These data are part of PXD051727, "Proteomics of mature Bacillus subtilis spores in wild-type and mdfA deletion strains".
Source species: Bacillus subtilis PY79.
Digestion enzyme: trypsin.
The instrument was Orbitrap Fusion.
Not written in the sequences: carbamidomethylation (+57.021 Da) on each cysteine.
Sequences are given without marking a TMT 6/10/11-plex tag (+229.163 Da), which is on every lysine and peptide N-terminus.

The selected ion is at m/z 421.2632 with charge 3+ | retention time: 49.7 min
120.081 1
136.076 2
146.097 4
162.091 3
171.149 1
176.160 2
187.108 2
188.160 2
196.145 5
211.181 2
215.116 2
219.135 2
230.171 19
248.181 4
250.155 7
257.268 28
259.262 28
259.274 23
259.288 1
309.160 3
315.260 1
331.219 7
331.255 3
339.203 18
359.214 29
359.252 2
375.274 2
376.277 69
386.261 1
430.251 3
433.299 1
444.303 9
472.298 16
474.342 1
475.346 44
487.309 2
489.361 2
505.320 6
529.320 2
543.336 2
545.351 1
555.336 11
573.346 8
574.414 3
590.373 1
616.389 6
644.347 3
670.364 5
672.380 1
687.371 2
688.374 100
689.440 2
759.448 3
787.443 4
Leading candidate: EITDVVK
Estimated probability: 0.99
Elemental formula: C51[13C]8H102N10[15N]2O17
Monoisotopic mass: 1260.7695 Da
Precursor error: -1.4 ppm
Bond coverage: 6 of 6
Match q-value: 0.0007
From protein: Transaldolase (tal, P19669)
Position in protein: 46-52
Protein's organism: Bacillus subtilis
Precursor neutral mass: 1260.768 Da
Order taken from the database: none
Fragment matches:
whole tag 230.171
a(1) 331.219
b(1) 359.214
y(1)-17 359.252
y(1) 376.277
a(2) 444.303
b(2) 472.298
y(2) 475.346
a(3) 545.351
b(3)-18 555.336
b(3) 573.346
y(3) 574.414
b(4)-18 670.364
b(4) 688.374
y(4) 689.440
a(5) 759.448
b(5) 787.443